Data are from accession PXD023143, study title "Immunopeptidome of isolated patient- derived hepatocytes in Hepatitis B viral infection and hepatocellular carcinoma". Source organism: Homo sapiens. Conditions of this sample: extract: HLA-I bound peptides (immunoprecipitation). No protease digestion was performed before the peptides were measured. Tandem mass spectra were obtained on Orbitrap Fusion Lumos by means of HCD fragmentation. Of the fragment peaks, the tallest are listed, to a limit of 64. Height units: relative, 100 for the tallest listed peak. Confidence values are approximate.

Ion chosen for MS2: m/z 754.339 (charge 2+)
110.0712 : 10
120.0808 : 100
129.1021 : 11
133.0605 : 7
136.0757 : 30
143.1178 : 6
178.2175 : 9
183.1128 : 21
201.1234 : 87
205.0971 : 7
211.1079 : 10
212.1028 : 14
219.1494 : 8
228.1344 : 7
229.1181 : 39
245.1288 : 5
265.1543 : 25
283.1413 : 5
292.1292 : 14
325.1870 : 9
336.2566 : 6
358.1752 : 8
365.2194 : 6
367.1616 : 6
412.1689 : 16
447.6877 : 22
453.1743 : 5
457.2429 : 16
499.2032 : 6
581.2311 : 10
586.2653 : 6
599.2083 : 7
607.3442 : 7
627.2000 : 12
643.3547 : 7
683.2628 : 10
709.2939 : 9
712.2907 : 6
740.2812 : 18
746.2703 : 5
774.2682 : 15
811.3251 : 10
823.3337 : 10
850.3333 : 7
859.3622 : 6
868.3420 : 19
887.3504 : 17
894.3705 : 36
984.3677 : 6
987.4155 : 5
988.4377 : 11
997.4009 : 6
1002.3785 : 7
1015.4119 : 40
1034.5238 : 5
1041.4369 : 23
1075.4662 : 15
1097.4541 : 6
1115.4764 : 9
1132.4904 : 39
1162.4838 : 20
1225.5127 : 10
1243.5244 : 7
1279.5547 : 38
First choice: EVFGSDDDHIQFV
Probability correct: 99%
Molecular formula: C67H94N16O24 | Share of listed intensity explained: 46% | Backbone bonds with an ion: 7 of 12 | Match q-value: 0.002 | Observed mass: 1506.663 Da | Residues whose order the peaks leave open: E1-V2, I10-Q11, F12-V13
Explained peaks: y_2 = 265.1543, y_5 = 643.3547, y_8 = 988.4377, y_9 = 1075.4662, y_10 = 1132.4904, y_11 = 1279.5547, b_2 = 229.1181, b_9 = 1002.3785, b_11 = 1243.5244, b_2-H2O = 211.1079, b_3-H2O = 358.1752, b_9-H2O = 984.3677, b_10-H2O = 1097.4541, b_11-H2O = 1225.5127, a_2 = 201.1234, int(FG) = 205.0971, int(FGS) = 292.1292, H immonium = 110.0712, F immonium = 120.0808